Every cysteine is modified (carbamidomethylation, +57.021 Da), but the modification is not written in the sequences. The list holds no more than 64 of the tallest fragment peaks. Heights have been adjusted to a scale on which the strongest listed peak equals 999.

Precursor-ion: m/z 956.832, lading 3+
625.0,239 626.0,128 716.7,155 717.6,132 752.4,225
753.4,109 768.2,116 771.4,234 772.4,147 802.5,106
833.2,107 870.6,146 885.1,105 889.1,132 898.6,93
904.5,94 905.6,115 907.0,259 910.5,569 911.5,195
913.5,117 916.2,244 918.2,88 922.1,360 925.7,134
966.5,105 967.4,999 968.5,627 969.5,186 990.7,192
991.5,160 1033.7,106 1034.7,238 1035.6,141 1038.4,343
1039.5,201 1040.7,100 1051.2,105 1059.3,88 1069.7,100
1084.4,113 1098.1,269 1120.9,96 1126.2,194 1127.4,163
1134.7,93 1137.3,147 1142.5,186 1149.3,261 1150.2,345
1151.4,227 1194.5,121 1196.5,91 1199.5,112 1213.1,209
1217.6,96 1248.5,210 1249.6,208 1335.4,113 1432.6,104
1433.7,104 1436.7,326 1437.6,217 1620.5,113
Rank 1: TGVQSLR[+10.0083]PLEEDTPSPLAPVSQQGWR[+10.0083]
Conf.: 90%
Mods: a heavy SILAC label on R7 and a heavy SILAC label on R26; Formula: C112[13C]12H198N28[15N]8O41; Calculated mass: 2867.4681 Da; Backbone bonds with an ion: 7 of 25; Stretches of unproven order: T1-L6, P8-T13, P14-S15, P16-L17, P19-V20, S21-R26
Ion assignments:
625.0,239(y11²⁺) 626.0,128(n/a) 716.7,155(y13²⁺) 717.6,132(n/a) 752.4,225(b7)
753.4,109(b7 M+1) 768.2,116(n/a) 771.4,234(y6) 772.4,147(y6 M+1) 802.5,106(n/a)
833.2,107(n/a) 870.6,146(n/a) 885.1,105(n/a) 889.1,132(n/a) 898.6,93(n/a)
904.5,94(n/a) 905.6,115(n/a) 907.0,259(b17-H2O²⁺) 910.5,569(n/a) 911.5,195(n/a)
913.5,117(n/a) 916.2,244(b17²⁺) 918.2,88(n/a) 922.1,360(n/a) 925.7,134(n/a)
966.5,105(n/a) 967.4,999(y8) 968.5,627(y8 M+1) 969.5,186(n/a) 990.7,192(n/a)
991.5,160(n/a) 1033.7,106(n/a) 1034.7,238(n/a) 1035.6,141(n/a) 1038.4,343(y9)
1039.5,201(y9 M+1) 1040.7,100(n/a) 1051.2,105(n/a) 1059.3,88(y19²⁺) 1069.7,100(n/a)
1084.4,113(n/a) 1098.1,269(n/a) 1120.9,96(n/a) 1126.2,194(n/a) 1127.4,163(n/a)
1134.7,93(n/a) 1137.3,147(n/a) 1142.5,186(y20²⁺) 1149.3,261(n/a) 1150.2,345(n/a)
1151.4,227(n/a) 1194.5,121(n/a) 1196.5,91(n/a) 1199.5,112(n/a) 1213.1,209(n/a)
1217.6,96(n/a) 1248.5,210(y11) 1249.6,208(n/a) 1335.4,113(y12 or b12) 1432.6,104(y13)
1433.7,104(y13 M+1) 1436.7,326(b13) 1437.6,217(b13 M+1) 1620.5,113(n/a)

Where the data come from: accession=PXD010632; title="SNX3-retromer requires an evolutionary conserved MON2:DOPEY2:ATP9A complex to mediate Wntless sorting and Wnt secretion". The sample comes from Homo sapiens. Recorded for this sample: strain: RPE-1; material: cell lysate; extract: GFP nanotrap immunoprecipitation; silac channels: GFP (light), GFP-SNX3 (medium), GFP-SNX12 (heavy). Digestion protease: trypsin. Peptides were fragmented with CID and the spectra were recorded on LTQ Orbitrap Velos. Expect fragment mass errors of up to 0.5 m/z.